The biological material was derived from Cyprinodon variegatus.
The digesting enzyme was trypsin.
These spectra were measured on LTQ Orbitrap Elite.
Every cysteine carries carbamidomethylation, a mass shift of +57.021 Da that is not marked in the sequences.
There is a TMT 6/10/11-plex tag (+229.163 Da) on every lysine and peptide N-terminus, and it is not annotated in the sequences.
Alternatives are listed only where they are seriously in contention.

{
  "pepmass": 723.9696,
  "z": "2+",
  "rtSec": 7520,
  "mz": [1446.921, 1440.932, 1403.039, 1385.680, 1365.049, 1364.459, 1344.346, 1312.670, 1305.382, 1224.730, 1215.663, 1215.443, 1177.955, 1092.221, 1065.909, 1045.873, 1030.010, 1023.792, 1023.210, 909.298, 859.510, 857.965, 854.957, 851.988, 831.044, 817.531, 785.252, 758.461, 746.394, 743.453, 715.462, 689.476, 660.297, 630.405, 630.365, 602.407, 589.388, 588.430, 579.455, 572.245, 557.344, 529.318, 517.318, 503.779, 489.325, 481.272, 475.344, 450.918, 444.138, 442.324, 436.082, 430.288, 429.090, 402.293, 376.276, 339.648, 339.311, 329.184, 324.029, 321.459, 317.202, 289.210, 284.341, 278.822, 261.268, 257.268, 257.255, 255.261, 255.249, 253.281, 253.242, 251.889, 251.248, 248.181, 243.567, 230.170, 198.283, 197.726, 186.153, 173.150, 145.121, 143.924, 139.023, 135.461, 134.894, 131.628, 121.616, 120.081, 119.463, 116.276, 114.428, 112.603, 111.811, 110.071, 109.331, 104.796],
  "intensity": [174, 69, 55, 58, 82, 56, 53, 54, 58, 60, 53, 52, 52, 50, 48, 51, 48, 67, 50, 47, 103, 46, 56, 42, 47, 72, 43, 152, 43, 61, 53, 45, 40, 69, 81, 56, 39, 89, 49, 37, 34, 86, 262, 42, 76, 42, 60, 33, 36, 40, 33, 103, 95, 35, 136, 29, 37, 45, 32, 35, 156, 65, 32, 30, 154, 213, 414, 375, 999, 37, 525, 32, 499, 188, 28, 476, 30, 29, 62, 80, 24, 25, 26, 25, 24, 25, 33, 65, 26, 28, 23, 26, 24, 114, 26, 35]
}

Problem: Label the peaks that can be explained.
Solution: 376.276 [y1 +K], 475.344 [y2 +V], 588.430 [y3 +L], 689.476 [y4 +T], 817.531 [y5 +Q], 317.202 [b1 +S], 430.288 [b2 +L], 517.318 [b3 +S], 630.405 [b4 +I], 758.461 [b5 +Q], 859.510 [b6 +T], 289.210 [a1], 402.293 [a2], 489.325 [a3], 602.407 [a4], 715.462 [parent-NH3++], 1446.921 [parent], 230.170 [cleaved tag]

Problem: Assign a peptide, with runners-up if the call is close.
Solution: SLSIQTLVK - 99%